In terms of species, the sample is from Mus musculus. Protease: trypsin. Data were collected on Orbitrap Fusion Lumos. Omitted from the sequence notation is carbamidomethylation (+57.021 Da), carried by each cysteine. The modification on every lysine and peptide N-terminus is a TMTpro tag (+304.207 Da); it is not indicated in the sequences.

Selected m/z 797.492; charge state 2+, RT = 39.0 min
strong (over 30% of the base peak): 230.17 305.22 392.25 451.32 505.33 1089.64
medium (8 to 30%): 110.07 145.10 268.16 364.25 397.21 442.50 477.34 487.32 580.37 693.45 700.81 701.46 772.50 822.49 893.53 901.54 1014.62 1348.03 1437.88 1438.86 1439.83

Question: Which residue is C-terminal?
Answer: That is lysine (K).

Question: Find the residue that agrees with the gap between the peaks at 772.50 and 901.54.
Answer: The residue matching the gap of 129.04 is glutamate (E), residue mass 129.04.

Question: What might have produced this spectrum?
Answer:
- SLPVAEIEK (prob. 99%)

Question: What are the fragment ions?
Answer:
y1 +K 451.32
y2 +E 580.37
y3 +I 693.45
y4 +E 822.49
y5 +A 893.53
y7 +PV 1089.64
b1 +S 392.25
b2 +L 505.33
b4 +PV 701.46
b5 +A 772.50
b6 +E 901.54
b7 +I 1014.62
b2-H2O 487.32
a1 364.25
a2 477.34
int PVAE 397.21
cleaved tag 305.22